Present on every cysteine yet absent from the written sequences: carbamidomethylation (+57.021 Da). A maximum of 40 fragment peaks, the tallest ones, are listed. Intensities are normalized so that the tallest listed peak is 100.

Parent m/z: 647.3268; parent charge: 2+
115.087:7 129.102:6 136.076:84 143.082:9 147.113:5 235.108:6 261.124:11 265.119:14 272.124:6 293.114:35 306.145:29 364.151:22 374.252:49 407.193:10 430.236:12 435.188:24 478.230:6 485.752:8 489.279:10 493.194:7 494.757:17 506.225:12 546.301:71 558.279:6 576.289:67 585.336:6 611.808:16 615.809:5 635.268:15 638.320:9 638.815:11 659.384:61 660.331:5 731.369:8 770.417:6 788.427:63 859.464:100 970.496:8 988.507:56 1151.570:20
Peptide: AAYEAELGDARK (near certain)
Modifications: none
Chemical formula: C55H88N16O20
Monoisotopic mass: 1292.6361 Da
Error: +2.3 ppm
Intensity explained: 95%
Backbone bonds with an ion: 10 of 11
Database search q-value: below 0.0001
Observed mass: 1292.639 Da
Labelled peaks:
- a2, 115.09
- y1-18, 129.10
- imm(Y), 136.08
- b2, 143.08
- y1, 147.11
- AY internal, 235.11
- YE-28 internal, 265.12
- YE internal, 293.11
- b3, 306.15
- AYE internal, 364.15
- y3, 374.25
- a4, 407.19
- y8(2+), 430.24
- b4, 435.19
- a5, 478.23
- y9-18(2+), 485.75
- y4, 489.28
- YEAE internal, 493.19
- y9(2+), 494.76
- b5, 506.23
- y5, 546.30
- y10(2+), 576.29
- y11(2+), 611.81
- b6, 635.27
- precursor-18(2+), 638.32
- precursor-17(2+), 638.82
- y6, 659.38
- y7-18, 770.42
- y7, 788.43
- y8, 859.46
- y9-18, 970.50
- y9, 988.51
- y10, 1151.57

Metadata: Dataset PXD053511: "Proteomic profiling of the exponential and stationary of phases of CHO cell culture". The sample derives from Cricetulus griseus. Sample details: strain: CHO-K1GS (non-antibody producing); material: cell pellet; medium: CD FortiCHO with 4 mM L-glutamine; treatment: cycloheximide before harvest; dose: 100 µg/ml for 5 min; time: 96 h (exponential phase). Cleaved with trypsin. Instrument: Orbitrap Eclipse; fragmentation: HCD.